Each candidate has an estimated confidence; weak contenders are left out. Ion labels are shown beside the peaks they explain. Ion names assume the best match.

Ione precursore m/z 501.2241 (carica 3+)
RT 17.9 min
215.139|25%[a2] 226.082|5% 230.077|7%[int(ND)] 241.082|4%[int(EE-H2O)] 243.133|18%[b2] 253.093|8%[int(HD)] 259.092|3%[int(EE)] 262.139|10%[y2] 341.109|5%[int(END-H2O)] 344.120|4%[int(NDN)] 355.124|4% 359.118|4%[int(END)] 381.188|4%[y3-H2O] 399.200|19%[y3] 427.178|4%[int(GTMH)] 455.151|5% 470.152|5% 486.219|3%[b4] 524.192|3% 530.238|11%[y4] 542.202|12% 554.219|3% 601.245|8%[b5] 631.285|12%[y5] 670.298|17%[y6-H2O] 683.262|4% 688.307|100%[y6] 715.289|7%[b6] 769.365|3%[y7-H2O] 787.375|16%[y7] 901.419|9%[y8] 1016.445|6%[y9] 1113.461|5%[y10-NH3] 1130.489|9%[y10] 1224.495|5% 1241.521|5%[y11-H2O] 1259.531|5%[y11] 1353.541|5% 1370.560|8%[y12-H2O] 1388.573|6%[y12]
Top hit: IEENDNVGTMHDK, 99%
Mods: none; Molecular formula: C60H96N18O25S; Matched intensity: 87%; Bond coverage: 11 of 12; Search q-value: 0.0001; Species: Staphylococcus aureus; Precursor neutral mass: 1500.650 Da

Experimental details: Biological source: Staphylococcus aureus. Insoluble protein fraction digested with trypsin by microwave-assisted digestion (60°C, 30 min), dried, dissolved in 0.1% formic acid; nanoAcquity UPLC coupled to Q Exactive, HCD fragmentation. Conditions of this sample: extract: insoluble protein fraction, trypsin digest. The digesting enzyme was trypsin. For these measurements the instrument was Q Exactive.